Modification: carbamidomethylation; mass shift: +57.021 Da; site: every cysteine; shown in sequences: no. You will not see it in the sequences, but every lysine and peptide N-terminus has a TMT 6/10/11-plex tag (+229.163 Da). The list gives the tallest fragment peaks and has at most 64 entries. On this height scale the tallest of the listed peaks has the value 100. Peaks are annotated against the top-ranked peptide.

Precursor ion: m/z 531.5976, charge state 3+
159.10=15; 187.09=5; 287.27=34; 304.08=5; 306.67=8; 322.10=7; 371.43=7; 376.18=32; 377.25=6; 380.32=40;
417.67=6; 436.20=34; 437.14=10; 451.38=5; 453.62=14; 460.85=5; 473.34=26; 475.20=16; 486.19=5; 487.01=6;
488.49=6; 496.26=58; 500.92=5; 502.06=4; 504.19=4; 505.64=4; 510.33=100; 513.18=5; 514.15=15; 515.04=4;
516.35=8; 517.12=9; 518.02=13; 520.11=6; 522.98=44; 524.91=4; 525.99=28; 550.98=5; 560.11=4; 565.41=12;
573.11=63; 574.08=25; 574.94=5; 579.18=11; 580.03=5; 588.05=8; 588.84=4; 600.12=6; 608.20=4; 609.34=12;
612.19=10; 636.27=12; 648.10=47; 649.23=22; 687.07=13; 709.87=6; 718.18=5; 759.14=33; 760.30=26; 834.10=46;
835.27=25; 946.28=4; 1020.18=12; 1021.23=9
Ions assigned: {"y2 +FR": 322.10, "y3 +N": 436.20, "y4 +H": 573.11, "y4²⁺": 287.27, "y5 +W": 759.14, "y5²⁺": 380.32, "y6²⁺ +W": 473.34, "b2 +TW": 517.12, "b3 +M": 648.10, "b4 +W": 834.10, "b4²⁺": 417.67, "b5 +W": 1020.18, "b5²⁺": 510.33, "b6²⁺ +H": 579.18, "b7²⁺ +N": 636.27, "b8²⁺ +F": 709.87, "y2-H2O": 304.08, "imm(W)": 159.10, "y3 13C": 437.14, "y4 13C": 574.08, "b3 13C": 649.23, "b4 13C": 835.27, "b5 13C": 1021.23}
Putative peptide: TWMWWHNFR, 99%
Mods: only the fixed ones | Monoisotopic mass: 1591.7710 Da | Precursor error: +0.0 ppm | Bond coverage: 7 of 8 | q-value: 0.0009 | Source protein: Protein arginine N-methyltransferase 5 (Prmt5, Q8CIG8) | Location: 185-193 | Species: Mus musculus | Measured neutral mass: 1591.771 Da

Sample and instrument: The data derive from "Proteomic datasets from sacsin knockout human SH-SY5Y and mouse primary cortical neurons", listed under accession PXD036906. The sample analysed here came from Mus musculus. The proteins underwent trypsin digestion. Acquired with CID fragmentation. The fragment scans are low resolution (about ±0.5 m/z).